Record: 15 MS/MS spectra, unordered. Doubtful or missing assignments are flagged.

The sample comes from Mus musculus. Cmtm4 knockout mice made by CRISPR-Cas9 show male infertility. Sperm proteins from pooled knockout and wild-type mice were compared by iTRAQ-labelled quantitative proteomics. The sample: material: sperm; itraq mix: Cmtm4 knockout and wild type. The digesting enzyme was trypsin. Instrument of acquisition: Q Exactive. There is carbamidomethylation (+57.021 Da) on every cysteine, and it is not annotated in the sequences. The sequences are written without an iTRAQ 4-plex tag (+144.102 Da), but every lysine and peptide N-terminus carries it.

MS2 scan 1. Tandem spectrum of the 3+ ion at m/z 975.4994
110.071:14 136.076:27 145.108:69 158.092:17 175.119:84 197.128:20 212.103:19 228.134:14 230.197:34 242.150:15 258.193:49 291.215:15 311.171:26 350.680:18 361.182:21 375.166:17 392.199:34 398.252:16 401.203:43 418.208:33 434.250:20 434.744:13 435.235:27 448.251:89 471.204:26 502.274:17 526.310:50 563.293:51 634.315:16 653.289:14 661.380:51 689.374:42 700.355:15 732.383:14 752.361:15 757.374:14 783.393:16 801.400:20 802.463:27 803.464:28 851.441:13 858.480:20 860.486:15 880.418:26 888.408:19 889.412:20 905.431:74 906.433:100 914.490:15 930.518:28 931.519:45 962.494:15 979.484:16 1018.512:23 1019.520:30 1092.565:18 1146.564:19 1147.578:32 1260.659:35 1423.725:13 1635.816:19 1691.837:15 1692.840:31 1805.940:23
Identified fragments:
y1: 175.119
y4: 448.251
y6: 634.315
y9: 962.494
b3: 434.250
b4: 563.293
b5: 700.355
b5^2: 350.680
b6: 801.400
b6^2: 401.203
b7: 914.490
y1-17: 158.092
b6-18: 783.393
b6-18^2: 392.199
b13-18^2: 752.361
imm(H): 110.071
intact tag: 145.108
Best hit: FAAEHTIFASNTSSLQITNIAN[Deamidated]ATTR
Match confidence: 90%
Alternatives: none found
Modified residues: deamidation on N22
Precursor mass error: -1.2 ppm

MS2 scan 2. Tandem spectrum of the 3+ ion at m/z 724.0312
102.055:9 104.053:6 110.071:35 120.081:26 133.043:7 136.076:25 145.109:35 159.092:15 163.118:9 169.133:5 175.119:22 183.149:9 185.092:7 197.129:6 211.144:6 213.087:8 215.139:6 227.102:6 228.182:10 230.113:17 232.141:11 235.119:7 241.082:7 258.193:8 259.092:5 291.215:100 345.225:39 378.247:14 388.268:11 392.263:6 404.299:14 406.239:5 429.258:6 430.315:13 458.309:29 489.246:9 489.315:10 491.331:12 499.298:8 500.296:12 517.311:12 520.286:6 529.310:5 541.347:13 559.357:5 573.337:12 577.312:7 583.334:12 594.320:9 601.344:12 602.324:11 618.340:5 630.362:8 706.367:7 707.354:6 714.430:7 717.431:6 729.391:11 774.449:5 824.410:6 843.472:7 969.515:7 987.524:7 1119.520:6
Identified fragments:
y1: 291.215
y2: 378.247
y4: 594.320
y6: 824.410
b1: 258.193
b4: 517.311
b6: 729.391
b4-18: 499.298
a4: 489.315
imm(E): 102.055
imm(M): 104.053
intact tag: 145.109
Best hit: ITSAPDMEEILTESESK selected as M+2
Match confidence: 80%
Alternatives: none of these (confidence 20%)

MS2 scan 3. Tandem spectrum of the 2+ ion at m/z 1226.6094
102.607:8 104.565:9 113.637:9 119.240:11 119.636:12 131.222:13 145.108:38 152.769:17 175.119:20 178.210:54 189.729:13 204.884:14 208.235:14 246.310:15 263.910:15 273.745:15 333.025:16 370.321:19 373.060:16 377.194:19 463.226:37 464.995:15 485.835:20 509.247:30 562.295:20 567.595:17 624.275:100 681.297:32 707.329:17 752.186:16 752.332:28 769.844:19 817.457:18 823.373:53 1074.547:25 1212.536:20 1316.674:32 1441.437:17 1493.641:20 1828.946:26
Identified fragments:
y1: 175.119
y5: 463.226
y6: 562.295
y9: 817.457
y11: 1074.547
y13: 1316.674
y19: 1828.946
b3: 509.247
b4: 624.275
b5: 681.297
b6: 752.332
b7: 823.373
b2-18: 377.194
intact tag: 145.108
Best hit: YSNN[Deamidated]GAALAELEEQAALVGSGSR
Match confidence: 99%
Alternatives: none found
Modified residues: deamidation on N4
Precursor mass error: +1.8 ppm

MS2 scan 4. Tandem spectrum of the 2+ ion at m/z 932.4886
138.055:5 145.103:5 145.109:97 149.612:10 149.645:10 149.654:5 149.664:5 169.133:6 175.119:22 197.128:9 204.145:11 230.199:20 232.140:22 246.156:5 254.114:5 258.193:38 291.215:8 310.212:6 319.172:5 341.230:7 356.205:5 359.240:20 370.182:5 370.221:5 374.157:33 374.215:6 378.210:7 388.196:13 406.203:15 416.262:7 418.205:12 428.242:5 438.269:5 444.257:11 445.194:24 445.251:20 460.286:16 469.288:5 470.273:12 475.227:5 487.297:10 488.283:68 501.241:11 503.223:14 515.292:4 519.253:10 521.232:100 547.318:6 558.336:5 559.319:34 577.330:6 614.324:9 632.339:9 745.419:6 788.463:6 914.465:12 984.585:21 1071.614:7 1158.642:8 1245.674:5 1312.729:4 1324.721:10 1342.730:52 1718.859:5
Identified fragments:
y1: 175.119
y2: 246.156
y3: 359.240
y5: 547.318
y7: 788.463
y9: 984.585
y10: 1071.614
y11: 1158.642
y12: 1245.674
y13: 1342.730
b1: 232.140
b2: 319.172
b3: 406.203
b4: 521.232
y3-18: 341.230
y13-18: 1324.721
b3-18: 388.196
b4-18: 503.223
a1: 204.145
a3: 378.210
int. PVL: 310.212
int. PVLQ: 438.269
intact tag: 145.109
Best hit: SSSDPSSSPVLQTSLAR selected as M+1
Match confidence: 99%
Alternatives: none found
Modified residues: only the fixed ones

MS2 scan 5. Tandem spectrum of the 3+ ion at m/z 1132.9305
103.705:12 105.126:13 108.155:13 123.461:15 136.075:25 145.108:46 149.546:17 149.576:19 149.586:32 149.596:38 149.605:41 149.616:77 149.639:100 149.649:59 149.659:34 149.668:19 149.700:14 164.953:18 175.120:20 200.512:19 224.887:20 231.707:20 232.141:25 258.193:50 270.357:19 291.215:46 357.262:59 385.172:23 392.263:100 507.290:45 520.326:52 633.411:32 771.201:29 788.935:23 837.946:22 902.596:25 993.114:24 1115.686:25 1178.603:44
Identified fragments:
y1: 291.215
y2: 392.263
y3: 507.290
y10: 1178.603
b1: 258.193
b2: 357.262
b3: 520.326
b4: 633.411
b6: 902.596
int. PTGE: 385.172
imm(Y): 136.075
intact tag: 145.108
Best hit: LVYLLRPPMTNCISNSTLPTGETSVDTK selected as M+1
Match confidence: 80%
Alternatives: none of these (confidence 20%)

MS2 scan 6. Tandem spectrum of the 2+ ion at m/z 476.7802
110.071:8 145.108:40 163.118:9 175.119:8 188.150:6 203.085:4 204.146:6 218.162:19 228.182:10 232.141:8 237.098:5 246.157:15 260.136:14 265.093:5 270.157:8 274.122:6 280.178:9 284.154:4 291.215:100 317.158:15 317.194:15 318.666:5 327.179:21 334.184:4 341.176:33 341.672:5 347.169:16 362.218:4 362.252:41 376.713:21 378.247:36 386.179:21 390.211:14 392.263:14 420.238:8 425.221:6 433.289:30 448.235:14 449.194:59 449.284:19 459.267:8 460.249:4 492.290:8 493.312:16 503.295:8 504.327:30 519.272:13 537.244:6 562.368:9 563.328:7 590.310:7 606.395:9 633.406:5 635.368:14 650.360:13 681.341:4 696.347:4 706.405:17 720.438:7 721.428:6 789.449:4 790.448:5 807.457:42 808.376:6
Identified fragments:
y1: 291.215
y2: 362.252
y3: 433.289
y4: 504.327
y5: 635.368
y6: 706.405
b1: 246.157
b2: 317.194
b3: 448.235
b4: 519.272
b5: 590.310
a1: 218.162
a3: 420.238
int. AMA: 274.122
intact tag: 145.108
Best hit: TAMAAAK selected as M+1
Match confidence: 99%
Alternatives: none found
Modified residues: only the fixed ones

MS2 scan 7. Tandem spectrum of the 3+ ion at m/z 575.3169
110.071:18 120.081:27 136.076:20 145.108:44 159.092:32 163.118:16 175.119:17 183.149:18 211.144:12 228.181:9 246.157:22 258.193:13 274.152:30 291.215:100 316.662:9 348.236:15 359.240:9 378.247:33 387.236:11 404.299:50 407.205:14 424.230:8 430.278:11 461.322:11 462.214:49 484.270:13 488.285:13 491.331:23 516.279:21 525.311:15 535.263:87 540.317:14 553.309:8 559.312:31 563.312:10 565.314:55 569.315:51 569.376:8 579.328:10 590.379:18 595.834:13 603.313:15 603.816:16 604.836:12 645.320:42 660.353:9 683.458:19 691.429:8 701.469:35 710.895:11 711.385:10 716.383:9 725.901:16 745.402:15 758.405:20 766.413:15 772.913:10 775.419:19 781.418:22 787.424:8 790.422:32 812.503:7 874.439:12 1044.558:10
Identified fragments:
y1: 291.215
y2: 404.299
y3: 590.379
y4: 691.429
y11^2: 716.383
b2: 407.205
b3: 535.263
b5: 745.402
b6: 874.439
imm(F): 120.081
imm(W): 159.092
intact tag: 145.108
Best hit: FDQPLEASTWLK selected as M+1
Match confidence: 99%
Alternatives: none found
Modified residues: only the fixed ones

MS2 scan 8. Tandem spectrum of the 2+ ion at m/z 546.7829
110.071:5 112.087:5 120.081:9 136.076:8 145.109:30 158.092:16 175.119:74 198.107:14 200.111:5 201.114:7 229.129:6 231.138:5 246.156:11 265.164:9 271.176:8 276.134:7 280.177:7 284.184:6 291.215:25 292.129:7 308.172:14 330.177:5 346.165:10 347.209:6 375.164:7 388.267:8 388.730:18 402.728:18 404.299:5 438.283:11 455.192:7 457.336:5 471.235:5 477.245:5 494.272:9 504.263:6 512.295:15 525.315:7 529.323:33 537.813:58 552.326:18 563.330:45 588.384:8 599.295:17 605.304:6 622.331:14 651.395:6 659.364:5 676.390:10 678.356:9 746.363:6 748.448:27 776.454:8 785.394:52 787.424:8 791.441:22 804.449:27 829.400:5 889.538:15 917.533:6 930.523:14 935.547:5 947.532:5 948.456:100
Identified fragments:
y1: 175.119
y2: 246.156
y4: 494.272
y5: 622.331
y6: 785.394
b1: 308.172
b2: 471.235
b3: 599.295
b4: 746.363
y1-17: 158.092
y2-17: 229.129
y3-17: 330.177
y4-17: 477.245
y5-17: 605.304
b5-18: 829.400
a1: 280.177
imm(R-17): 112.087
imm(F): 120.081
imm(Y): 136.076
intact tag: 145.109
Best hit: YYQFTAR
Match confidence: 99%
Alternatives: none found
Modified residues: only the fixed ones
Precursor mass error: -0.9 ppm

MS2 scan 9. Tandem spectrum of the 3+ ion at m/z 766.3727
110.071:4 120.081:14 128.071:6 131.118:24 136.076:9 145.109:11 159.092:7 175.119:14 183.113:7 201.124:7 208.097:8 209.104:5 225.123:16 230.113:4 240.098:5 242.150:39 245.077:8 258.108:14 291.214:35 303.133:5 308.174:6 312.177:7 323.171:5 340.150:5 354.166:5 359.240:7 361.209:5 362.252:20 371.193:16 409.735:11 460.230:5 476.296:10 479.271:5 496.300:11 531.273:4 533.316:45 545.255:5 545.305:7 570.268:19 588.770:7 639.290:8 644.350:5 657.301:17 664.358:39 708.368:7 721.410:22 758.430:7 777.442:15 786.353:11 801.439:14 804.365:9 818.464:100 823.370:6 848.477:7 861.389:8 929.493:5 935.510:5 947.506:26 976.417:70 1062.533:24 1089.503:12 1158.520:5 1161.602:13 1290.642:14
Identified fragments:
y1: 291.214
y2: 362.252
y3: 476.296
y4: 533.316
b1: 308.174
b3: 570.268
b4: 657.301
b5: 804.365
b6: 861.389
b7: 976.417
b8: 1089.503
b4-18: 639.290
b5-18: 786.353
int. ASA: 230.113
imm(F): 120.081
imm(Y): 136.076
intact tag: 145.109
Best hit: YFDSFGDLPSASAIM[Oxidation]GNAK selected as M+2
Match confidence: 90%
Alternatives: none found
Modified residues: oxidation on M15

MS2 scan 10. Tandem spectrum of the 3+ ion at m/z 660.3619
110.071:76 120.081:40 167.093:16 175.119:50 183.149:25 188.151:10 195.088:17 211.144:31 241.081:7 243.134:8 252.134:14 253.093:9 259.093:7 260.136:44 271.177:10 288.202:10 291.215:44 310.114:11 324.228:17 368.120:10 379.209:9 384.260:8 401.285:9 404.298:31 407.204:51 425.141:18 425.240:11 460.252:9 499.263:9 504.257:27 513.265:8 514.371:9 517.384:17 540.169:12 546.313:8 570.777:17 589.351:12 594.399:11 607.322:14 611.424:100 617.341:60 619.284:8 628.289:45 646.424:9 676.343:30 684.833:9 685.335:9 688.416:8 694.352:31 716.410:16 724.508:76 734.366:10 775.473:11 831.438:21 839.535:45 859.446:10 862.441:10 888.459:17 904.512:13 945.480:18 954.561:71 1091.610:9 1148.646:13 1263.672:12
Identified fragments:
y1: 175.119
y2: 288.202
y3: 401.285
y4: 514.371
y5: 611.424
y6: 724.508
y7: 839.535
y8: 954.561
y9^2: 546.313
y10: 1148.646
y11: 1263.672
b1: 260.136
b2: 407.204
b3: 504.257
b4: 617.341
b5: 716.410
b6: 831.438
b7: 888.459
b8^2: 513.265
b9^2: 570.777
b10^2: 628.289
b11^2: 684.833
y2-17: 271.177
y3-17: 384.260
y5-17: 594.399
b10-18^2: 619.284
a2: 379.209
a4: 589.351
a5: 688.416
int. GH-28: 167.093
int. PL-28: 183.149
int. GH: 195.088
int. PL: 211.144
int. HN[Deamidated]: 253.093
int. DGH: 310.114
int. LPL: 324.228
int. HN[Deamidated]D: 368.120
int. DGHN[Deamidated]: 425.141
int. PLVD: 425.240
imm(H): 110.071
imm(F): 120.081
b11^2 13C: 685.335
Best hit: DFPLVDGHN[Deamidated]DLPLLLR
Match confidence: 99%
Alternatives: none found
Modified residues: deamidation on N9
Precursor mass error: -0.3 ppm

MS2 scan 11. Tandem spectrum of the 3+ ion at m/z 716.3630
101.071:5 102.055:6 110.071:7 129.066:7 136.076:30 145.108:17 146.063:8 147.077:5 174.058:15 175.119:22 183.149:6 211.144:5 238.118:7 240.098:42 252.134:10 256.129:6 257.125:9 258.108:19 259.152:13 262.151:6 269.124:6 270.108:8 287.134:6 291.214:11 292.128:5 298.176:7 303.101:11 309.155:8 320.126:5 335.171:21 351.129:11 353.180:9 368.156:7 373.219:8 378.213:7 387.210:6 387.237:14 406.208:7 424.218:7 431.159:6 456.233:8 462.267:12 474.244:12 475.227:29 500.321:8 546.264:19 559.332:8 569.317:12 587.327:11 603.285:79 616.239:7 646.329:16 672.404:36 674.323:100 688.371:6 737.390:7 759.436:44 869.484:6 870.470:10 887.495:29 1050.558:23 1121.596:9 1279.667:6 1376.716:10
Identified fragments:
y1: 175.119
y2: 262.151
y4: 462.267
y6: 672.404
y7: 759.436
y8: 887.495
y9: 1050.558
y10: 1121.596
y12: 1279.667
y13: 1376.716
y14^2: 737.390
b1: 259.152
b3: 475.227
b4: 546.264
b5: 603.285
b6: 674.323
y8-18: 869.484
y8-17: 870.470
a6: 646.329
int. AG: 129.066
int. PL-28: 183.149
int. PL: 211.144
int. PGT-18: 238.118
int. PPG: 252.134
int. PGT: 256.129
int. YQ: 292.128
int. SPL: 298.176
int. PPGT: 353.180
int. PPGTA: 424.218
imm(Q): 101.071
imm(Y): 136.076
intact tag: 145.108
Best hit: NTN[Deamidated]AGAPPGTAYQSPLSLSR
Match confidence: 90%
Alternatives: none found
Modified residues: deamidation on N3
Precursor mass error: -4.9 ppm

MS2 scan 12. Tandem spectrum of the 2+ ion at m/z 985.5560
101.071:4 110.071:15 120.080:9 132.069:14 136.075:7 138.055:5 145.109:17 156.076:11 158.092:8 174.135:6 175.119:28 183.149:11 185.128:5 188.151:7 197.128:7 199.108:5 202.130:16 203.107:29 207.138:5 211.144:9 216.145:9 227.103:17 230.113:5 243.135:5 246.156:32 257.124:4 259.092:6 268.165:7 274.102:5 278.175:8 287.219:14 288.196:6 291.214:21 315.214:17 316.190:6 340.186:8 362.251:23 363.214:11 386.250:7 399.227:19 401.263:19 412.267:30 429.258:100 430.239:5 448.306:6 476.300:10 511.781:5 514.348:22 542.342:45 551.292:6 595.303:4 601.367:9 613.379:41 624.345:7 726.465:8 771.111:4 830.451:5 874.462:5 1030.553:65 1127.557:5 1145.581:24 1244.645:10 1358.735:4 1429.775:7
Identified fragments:
y1: 175.119
y2: 246.156
y5: 601.367
y8: 874.462
y10: 1030.553
y11: 1145.581
y12: 1244.645
b1: 202.130
b2: 315.214
b3: 429.258
b4: 542.342
b5: 613.379
b6: 726.465
y1-17: 158.092
a1: 174.135
a2: 287.219
a3: 401.263
a4: 514.348
int. IA: 185.128
int. EL: 243.135
int. SGE: 274.102
int. ALVN[Deamidated]: 399.227
intact tag: 145.109
Best hit: GLNIALVN[Deamidated]GVSGELLEAR
Match confidence: 90%
Alternatives: none found
Modified residues: deamidation on N8
Precursor mass error: +0.4 ppm

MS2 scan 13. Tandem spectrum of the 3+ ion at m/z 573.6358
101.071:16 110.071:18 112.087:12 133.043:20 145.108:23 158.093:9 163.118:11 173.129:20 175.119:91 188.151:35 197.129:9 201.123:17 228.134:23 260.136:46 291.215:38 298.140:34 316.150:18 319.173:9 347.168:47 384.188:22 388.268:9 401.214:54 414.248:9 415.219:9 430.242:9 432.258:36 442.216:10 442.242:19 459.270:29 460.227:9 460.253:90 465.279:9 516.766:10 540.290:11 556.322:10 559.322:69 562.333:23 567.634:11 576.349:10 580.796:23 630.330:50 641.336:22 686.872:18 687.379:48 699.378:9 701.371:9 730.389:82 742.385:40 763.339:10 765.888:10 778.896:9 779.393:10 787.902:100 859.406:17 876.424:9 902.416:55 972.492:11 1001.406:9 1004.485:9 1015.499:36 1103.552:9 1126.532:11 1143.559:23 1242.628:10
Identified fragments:
y1: 175.119
y3: 401.214
y7^2: 460.227
y8^2: 516.766
y9^2: 580.796
y10^2: 630.330
y11^2: 686.872
y12^2: 730.389
b1: 260.136
b2: 347.168
b3: 460.253
b4: 559.322
b5: 687.379
y1-17: 158.093
y3-17: 384.188
y4-17: 540.290
y5-17: 641.336
y6-17: 742.385
y7-17: 902.416
y8-17: 1015.499
y9-17: 1143.559
y10-17: 1242.628
b3-18: 442.242
a2: 319.173
a3: 432.258
precursor-18^3: 567.634
int. SI-28: 173.129
int. SI: 201.123
int. VQ: 228.134
imm(Q): 101.071
imm(R-17): 112.087
imm(C(cam)): 133.043
intact tag: 145.108
Best hit: DSIVQLCTTRPER
Match confidence: 99%
Alternatives: none found
Modified residues: only the fixed ones
Precursor mass error: -2.8 ppm

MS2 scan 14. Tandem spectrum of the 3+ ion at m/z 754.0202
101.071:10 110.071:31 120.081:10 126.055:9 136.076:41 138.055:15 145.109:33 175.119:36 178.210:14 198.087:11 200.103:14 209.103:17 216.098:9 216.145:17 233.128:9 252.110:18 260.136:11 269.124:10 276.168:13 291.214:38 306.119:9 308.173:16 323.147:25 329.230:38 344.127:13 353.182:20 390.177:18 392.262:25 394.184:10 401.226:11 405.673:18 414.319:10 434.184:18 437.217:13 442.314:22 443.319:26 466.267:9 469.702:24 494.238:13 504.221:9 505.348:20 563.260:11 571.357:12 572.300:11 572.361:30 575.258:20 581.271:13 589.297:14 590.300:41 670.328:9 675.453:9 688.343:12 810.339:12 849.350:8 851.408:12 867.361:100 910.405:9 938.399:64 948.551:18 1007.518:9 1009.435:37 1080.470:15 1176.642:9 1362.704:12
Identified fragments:
y3: 390.177
y4: 504.221
y5: 575.258
y6: 688.343
y7: 851.408
y10^2: 590.300
b1: 308.173
b2: 437.217
b3: 494.238
b4: 581.271
b7: 810.339
b8: 867.361
b9: 938.399
b10: 1009.435
b11: 1080.470
b4-18: 563.260
b8-18: 849.350
a9: 910.405
int. GAA: 200.103
int. ANH: 323.147
int. ANHA: 394.184
imm(Q): 101.071
imm(H): 110.071
imm(Y): 136.076
intact tag: 145.109
Best hit: YEGSGDGGAAAQSLYIANHAY selected as M+1
Match confidence: 99%
Alternatives: none found
Modified residues: only the fixed ones

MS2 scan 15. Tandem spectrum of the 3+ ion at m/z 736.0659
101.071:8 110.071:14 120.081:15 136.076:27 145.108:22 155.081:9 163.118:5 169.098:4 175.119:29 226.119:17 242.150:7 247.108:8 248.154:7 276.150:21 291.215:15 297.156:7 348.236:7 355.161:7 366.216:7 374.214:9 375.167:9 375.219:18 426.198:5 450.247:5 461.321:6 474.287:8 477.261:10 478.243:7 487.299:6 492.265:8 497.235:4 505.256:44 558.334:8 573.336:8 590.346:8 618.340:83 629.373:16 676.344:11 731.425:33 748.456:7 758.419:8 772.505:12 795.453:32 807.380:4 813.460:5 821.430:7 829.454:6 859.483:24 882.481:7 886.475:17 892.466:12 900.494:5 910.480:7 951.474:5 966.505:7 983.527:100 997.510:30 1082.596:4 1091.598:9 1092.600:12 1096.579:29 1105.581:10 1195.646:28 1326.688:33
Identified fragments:
y1: 175.119
y4: 487.299
y5: 558.334
y6: 629.373
y7: 758.419
y8: 829.454
y9: 886.475
y10: 983.527
y10^2: 492.265
y11: 1082.596
b3: 374.214
b4: 505.256
b5: 618.340
b6: 731.425
b7: 859.483
y10-17: 966.505
b9-18: 1105.581
a4: 477.261
a5: 590.346
int. PG: 155.081
int. PGA: 226.119
int. LQ: 242.150
int. PGAE: 355.161
int. PGAEA: 426.198
int. PGAEAA: 497.235
imm(Q): 101.071
imm(Y): 136.076
intact tag: 145.108
Best hit: ATGMLLQYTVPGAEAAAQLR selected as M+1
Match confidence: 99%
Alternatives: none found
Modified residues: only the fixed ones